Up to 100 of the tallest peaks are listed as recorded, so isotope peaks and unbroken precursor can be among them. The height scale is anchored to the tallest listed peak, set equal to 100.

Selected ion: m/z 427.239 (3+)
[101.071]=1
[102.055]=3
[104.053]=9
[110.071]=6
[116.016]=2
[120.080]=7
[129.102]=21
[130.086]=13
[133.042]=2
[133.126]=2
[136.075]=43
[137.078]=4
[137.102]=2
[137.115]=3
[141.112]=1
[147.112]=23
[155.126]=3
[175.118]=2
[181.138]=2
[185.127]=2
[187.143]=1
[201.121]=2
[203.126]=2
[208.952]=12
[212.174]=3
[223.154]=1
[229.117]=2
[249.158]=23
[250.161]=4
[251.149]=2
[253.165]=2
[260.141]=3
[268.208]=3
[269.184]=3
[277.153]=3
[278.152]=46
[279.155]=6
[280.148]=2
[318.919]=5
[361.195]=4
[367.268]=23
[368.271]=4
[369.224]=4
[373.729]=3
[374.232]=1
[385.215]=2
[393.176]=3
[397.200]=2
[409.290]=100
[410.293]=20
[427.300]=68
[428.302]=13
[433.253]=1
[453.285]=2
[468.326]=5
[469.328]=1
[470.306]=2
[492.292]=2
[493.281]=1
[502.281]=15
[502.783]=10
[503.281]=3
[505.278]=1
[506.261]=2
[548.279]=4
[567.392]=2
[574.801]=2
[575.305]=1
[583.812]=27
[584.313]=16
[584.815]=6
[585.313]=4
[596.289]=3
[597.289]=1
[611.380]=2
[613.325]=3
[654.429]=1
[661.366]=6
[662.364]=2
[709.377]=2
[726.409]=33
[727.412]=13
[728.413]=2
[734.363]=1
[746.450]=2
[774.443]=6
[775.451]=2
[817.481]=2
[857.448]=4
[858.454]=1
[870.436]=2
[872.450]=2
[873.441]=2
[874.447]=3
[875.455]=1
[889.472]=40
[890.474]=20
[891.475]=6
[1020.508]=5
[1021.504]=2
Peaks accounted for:
104.053 imm(M)
129.102 y1-18
130.086 y1-17
136.075 imm(Y)
137.078 imm(Y) 13C
147.112 y1
249.158 a2
250.161 a2 13C
260.141 y2-18
277.153 b2
278.152 y2
279.155 y2 13C
385.215 int IRD
393.176 y3
433.253 int YIR
502.281 y8(2+)
502.783 y8(2+) 13C
503.281 y8(2+) 13C2
506.261 y4
548.279 int YIRD
574.801 y9-18(2+)
575.305 y9-18(2+) 13C
583.812 y9(2+)
584.313 y9(2+) 13C
584.815 y9(2+) 13C2
585.313 y9(2+) 13C3
661.366 b5
662.364 b5 13C
746.450 a6
774.443 b6
775.451 b6 13C
873.441 y7-17
Possible peptides: {"LYIRDILDMK": "99%"}
Elemental formula: C58H98N14O16S | Calculated monoisotopic mass: 1278.7006 Da | Explained intensity: 39% | Protein: CST complex subunit STN1 (STN1, Q9H668) | Residues: 29-38 | Measured neutral mass: 1278.695 Da | Residues whose order the peaks leave open: I3-D5

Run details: Species sampled: Homo sapiens. Experimental condition: extract: whole proteome; method: triplex SILAC (light/medium/heavy), basic reversed-phase fractionation, Q Exactive; silac mix: light lenalidomide 1 uM, medium lenalidomide 10 uM, heavy DMSO; fraction: 23. Cleavage enzyme: trypsin. Fragmentation mode: HCD.